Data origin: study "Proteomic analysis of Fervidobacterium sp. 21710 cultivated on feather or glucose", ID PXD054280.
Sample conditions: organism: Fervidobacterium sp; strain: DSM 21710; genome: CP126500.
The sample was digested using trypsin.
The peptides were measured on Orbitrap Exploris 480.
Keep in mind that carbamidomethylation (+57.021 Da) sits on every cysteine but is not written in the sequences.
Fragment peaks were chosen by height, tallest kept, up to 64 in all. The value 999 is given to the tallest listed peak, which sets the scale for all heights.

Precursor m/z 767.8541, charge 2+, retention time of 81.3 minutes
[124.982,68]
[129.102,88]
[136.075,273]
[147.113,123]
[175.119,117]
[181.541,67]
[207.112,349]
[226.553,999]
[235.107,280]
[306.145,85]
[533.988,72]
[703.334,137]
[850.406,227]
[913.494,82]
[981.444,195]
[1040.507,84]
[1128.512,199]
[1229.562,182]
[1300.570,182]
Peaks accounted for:
- y1 +R, 175.119
- y6, 703.334
- y7 +F, 850.406
- y8 +M, 981.444
- y9 +F, 1128.512
- y10 +T, 1229.562
- b2 +AY, 235.107
- b3 +A, 306.145
- a2, 207.112
- imm. Y, 136.075
Peptide: AYATFMFNELGDR (near certain, 99%)
Mods: none | Share of listed intensity explained: 54% | Cleavages seen: 7 of 12 | Residues whose order the peaks leave open: A1-Y2, N8-D12